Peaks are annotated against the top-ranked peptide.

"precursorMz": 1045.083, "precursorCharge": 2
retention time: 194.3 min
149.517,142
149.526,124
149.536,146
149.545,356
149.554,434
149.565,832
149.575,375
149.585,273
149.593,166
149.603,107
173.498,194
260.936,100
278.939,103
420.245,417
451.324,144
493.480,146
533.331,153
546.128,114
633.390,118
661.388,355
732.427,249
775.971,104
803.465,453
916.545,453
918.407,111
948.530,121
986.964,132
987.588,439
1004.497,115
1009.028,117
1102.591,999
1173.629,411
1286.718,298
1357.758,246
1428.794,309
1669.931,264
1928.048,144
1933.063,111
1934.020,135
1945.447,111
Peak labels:
- y(12), 1102.591
- y(13) +A, 1173.629
- y(14) +L, 1286.718
- y(15) +A, 1357.758
- y(16) +A, 1428.794
- y(18) +LQ, 1669.931
- b(1) +[TMTpro]-D, 420.245
- b(2) +L, 533.331
- b(3) +Q, 661.388
- b(4) +A, 732.427
- b(5) +A, 803.465
- b(6) +L, 916.545
- b(7) +A, 987.588
- a(3), 633.390
Possible sequences:
1. [TMTpro]-DLQAALAPGSLATTAAGTR [very likely, 90%]
Molecular formula: C83[13C]7H154N24[15N]2O30 | Share of listed intensity explained: 51% | Backbone bonds with an ion: 7 of 18 | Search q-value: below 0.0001 | Protein's organism: Mus musculus | Observed mass: 2088.151 Da

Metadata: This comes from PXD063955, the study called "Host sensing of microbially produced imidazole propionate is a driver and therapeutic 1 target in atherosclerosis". Material from Mus musculus was analysed. Peptides were produced with trypsin as the protease. Run on Orbitrap Fusion, fragmented with HCD.